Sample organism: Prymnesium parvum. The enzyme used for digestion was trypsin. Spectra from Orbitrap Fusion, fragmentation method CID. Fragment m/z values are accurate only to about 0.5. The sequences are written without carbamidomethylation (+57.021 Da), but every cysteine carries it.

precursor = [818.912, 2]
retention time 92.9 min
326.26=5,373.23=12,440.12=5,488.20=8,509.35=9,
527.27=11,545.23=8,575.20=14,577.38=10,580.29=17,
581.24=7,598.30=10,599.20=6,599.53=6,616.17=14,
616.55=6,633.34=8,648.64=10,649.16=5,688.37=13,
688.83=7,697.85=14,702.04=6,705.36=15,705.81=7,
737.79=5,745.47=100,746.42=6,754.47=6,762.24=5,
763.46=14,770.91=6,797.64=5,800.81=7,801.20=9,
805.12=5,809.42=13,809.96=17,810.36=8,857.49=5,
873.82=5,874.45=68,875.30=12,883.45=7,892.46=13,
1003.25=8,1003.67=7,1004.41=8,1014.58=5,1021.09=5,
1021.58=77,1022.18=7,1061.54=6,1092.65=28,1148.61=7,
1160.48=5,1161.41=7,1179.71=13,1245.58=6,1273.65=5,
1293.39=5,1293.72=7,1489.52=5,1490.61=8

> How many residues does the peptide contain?
The peptide is 15 residues long.

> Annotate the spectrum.
y_5 577.38, y_6 648.64, y_7 745.47, y_7^2 373.23, y_8 874.45, y_9 1021.58, y_10 1092.65, y_11 1179.71, y_12 1293.72, y_13^2 697.85, y_14^2 754.47, b_5 545.23, b_6 616.17, b_7 763.46, b_8 892.46, b_14 1490.61, y_8-NH3 857.49, y_9-H2O 1003.67, b_3-H2O 326.26, b_4-H2O 440.12, b_5-H2O 527.27, b_6-H2O 598.30, precursor-H2O^2 809.96, y_8 13C 875.30

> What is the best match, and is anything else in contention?
EITNSAFEPASMLVK, probability 99%

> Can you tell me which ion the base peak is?
Ion y_7 is the peak at m/z 745.47: the last 7 residues (PASMLVK), charge 1+.